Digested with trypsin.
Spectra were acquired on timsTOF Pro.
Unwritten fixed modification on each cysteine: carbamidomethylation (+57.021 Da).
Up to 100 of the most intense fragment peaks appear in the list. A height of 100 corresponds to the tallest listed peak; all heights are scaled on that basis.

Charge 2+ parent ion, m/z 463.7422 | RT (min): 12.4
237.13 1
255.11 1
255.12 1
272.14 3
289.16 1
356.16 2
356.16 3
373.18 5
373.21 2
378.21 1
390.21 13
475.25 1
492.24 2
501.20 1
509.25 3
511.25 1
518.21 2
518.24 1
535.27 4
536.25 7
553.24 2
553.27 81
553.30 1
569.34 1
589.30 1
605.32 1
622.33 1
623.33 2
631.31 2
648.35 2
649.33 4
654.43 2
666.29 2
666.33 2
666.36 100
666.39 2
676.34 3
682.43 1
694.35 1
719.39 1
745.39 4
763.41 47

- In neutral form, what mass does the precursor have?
  925.470 Da, which is the difference m/z − 1.00728 multiplied by 2.

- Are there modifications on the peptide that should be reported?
  The answer is no.

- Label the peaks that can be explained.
  y2 +NR 289.16, y3 +T 390.21, y4 +Y 553.27, y5 +L 666.36, y6 +P 763.41, y2-NH3 272.14, y3-NH3 373.18, y4-H2O 535.27, y4-NH3 536.25, y5-H2O 648.35, y5-NH3 649.33, y6-H2O²⁺ 373.21, int. LYT 378.21, int. PLYT 475.25, int. LYTN 492.24, int. PLYTN 589.30

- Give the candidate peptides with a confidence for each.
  {"YPLYTNR": 0.99}

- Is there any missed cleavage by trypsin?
  No site was missed.

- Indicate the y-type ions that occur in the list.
  y2, y3, y4, y5 and y6.

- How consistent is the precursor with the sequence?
  A theoretical m/z of 463.7402 puts the error at +4.4 ppm.

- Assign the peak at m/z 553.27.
  m/z 553.27 is identified as y4, representing the last 4 residues (YTNR), charge 1+.